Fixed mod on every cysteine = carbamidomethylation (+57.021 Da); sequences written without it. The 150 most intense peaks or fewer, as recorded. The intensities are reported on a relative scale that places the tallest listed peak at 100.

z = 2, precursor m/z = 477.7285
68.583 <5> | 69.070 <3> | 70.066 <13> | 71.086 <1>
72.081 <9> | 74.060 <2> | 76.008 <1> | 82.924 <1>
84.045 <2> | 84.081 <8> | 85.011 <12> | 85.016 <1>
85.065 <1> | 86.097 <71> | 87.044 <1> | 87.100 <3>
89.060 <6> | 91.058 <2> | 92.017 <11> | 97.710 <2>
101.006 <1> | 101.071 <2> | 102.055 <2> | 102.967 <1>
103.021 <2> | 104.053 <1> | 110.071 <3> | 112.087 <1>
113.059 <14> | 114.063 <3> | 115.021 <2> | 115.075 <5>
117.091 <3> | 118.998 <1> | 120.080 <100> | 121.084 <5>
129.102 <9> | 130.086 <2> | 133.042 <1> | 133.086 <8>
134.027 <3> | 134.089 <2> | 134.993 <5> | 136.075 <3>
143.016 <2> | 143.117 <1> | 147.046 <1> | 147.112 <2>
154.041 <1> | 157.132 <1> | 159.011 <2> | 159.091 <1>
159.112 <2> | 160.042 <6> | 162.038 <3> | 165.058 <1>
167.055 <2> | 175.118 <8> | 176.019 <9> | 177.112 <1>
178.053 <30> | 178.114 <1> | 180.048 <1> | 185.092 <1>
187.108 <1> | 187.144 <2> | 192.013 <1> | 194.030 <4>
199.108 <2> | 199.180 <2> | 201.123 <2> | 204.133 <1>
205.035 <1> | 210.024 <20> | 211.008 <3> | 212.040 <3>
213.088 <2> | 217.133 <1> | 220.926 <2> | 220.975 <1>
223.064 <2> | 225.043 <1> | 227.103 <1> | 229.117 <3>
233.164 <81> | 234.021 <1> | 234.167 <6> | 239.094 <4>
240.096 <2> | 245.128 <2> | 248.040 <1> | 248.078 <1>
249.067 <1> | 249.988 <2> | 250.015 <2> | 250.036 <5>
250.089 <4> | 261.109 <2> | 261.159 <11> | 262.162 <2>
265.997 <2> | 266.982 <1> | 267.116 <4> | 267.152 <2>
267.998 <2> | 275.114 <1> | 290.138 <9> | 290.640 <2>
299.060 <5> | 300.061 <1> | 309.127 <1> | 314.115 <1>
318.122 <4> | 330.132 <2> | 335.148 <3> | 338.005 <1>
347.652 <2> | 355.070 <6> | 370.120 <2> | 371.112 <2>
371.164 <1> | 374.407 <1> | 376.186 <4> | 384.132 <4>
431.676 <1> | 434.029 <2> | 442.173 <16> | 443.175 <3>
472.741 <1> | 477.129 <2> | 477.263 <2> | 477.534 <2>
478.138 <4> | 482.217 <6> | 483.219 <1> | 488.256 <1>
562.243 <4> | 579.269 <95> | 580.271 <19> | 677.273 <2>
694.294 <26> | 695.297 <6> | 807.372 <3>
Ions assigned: 175.118 [y1] | 335.148 [y2] | 482.217 [y3] | 579.269 [y4] | 290.138 [y4²⁺] | 694.294 [y5] | 347.652 [y5²⁺] | 807.372 [y6] | 261.159 [b2] | 376.186 [b3] | 318.122 [y2-NH3] | 562.243 [y4-NH3] | 677.273 [y5-NH3] | 233.164 [a2] | 185.092 [DP-CO internal] | 201.123 [ID-CO internal] | 213.088 [DP internal] | 217.133 [PF-CO internal] | 229.117 [ID internal] | 245.128 [PF internal] | 70.066 [imm. P] | 86.097 [imm. L/I] | 112.087 [imm. R-NH3] | 120.080 [imm. F] | 133.042 [imm. C(cam)] | 87.100 [imm. L/I iso1] | 121.084 [imm. F iso1] | 234.167 [a2 iso1] | 262.162 [b2 iso1] | 290.640 [y4²⁺ iso1] | 483.219 [y3 iso1] | 580.271 [y4 iso1] | 695.297 [y5 iso1]
Suggested sequence: FIDPFCR
Reliability: high, 99%
Next best: -
Modifications: only the fixed ones
Elemental formula: C44H63N11O11S
Error: -0.5 ppm
Bonds covered: 6 of 6
From protein: Ribosomal RNA processing protein 1 homolog A (RRP1, P56182)
Position in protein: 193-199
Order not shown by the fragments: none

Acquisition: The study's record names Homo sapiens and Mus musculus. The peptides come from proteins digested with trypsin. Measured on Q Exactive.